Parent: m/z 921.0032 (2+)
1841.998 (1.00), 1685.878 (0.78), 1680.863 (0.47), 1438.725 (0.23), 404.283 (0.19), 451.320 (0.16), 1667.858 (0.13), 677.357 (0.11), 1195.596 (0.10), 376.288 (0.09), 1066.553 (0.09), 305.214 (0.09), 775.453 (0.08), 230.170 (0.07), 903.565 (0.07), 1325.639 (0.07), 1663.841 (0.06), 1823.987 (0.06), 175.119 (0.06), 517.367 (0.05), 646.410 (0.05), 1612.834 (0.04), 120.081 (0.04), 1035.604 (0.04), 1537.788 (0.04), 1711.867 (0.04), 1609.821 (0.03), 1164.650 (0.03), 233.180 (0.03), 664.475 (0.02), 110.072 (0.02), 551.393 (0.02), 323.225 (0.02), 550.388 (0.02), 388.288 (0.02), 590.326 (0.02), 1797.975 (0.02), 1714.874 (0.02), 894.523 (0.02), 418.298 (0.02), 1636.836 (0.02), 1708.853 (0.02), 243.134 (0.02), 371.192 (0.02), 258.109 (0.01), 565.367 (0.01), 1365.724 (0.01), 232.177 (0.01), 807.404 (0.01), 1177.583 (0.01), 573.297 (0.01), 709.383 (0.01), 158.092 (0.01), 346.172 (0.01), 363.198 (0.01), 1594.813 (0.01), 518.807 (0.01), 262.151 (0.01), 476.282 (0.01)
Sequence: (tmtpro)-VLEEFLESNLTSR, 99%
Chemical formula: C75[13C]7H134N18[15N]2O27
Monoisotopic mass: 1839.9903 Da
Precursor mass error: +0.8 ppm
Matched intensity: 24%
Bond coverage: 11 of 12
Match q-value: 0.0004
Protein's organism: Python bivittatus
Fragment annotation: 120.081 -> immonium F | 158.092 -> y1-NH3 | 175.119 -> y1 | 262.151 -> y2 | 305.214 -> tag ion | 346.172 -> y3-NH3 | 363.198 -> y3 | 376.288 -> a1 | 404.283 -> b1 | 476.282 -> y4 | 517.367 -> b2 | 573.297 -> y5-NH3 | 590.326 -> y5 | 646.410 -> b3 | 677.357 -> y6 | 775.453 -> b4 | 1035.604 -> b6 | 1066.553 -> y9 | 1164.650 -> b7 | 1177.583 -> y10-H2O | 1195.596 -> y10 | 1365.724 -> b9

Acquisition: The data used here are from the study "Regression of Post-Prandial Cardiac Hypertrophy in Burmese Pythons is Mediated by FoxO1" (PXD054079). Sample from Python bivittatus. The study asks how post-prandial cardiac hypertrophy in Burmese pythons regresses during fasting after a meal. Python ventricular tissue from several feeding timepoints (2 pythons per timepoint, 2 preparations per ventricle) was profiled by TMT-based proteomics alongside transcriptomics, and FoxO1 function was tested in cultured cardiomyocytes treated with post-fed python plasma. The enzyme used for digestion was trypsin. Note that the instrument was Q Exactive HF-X. The software merged each recognised isotope cluster into one peak at charge 1.